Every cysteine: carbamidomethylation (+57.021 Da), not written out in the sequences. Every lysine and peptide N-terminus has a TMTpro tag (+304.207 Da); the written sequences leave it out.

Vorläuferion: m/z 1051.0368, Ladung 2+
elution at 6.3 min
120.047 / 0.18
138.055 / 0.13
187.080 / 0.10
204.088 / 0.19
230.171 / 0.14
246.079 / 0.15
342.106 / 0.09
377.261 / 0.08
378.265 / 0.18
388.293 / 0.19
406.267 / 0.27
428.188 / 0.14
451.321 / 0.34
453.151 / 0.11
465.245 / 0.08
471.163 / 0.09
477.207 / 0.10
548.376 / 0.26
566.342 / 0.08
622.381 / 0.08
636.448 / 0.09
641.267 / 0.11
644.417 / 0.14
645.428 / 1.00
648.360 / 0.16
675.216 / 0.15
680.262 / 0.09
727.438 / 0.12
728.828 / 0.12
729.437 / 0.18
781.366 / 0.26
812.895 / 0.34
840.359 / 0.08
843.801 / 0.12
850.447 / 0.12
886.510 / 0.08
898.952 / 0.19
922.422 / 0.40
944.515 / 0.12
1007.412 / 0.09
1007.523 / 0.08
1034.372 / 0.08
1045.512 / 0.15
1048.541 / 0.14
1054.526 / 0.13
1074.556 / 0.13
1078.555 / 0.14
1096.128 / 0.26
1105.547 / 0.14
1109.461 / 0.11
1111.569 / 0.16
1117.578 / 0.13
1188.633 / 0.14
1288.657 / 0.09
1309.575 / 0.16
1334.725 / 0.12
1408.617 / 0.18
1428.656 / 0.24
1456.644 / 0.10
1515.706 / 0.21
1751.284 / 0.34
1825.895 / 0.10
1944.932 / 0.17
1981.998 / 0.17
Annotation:
451.321: y1
548.376: y2
645.428: y3
406.267: b1
922.422: b6
1309.575: b9
1456.644: b10
378.265: a1
1428.656: a10
Peptide call: TPSCGDICNFPPK
Conf.: high, 99%
Mods: only the fixed ones
Chemical formula: C79[13C]14H147N19[15N]4O27S2
Explained intensity: 28%
Backbone bonds with an ion: 6 of 12
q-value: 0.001
Neutral mass: 2100.059 Da

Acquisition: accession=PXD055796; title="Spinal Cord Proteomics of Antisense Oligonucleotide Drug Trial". The sample originates from Homo sapiens. Proteins were subjected to digestion with trypsin. Acquisition details: instrument Orbitrap Astral, fragmentation HCD.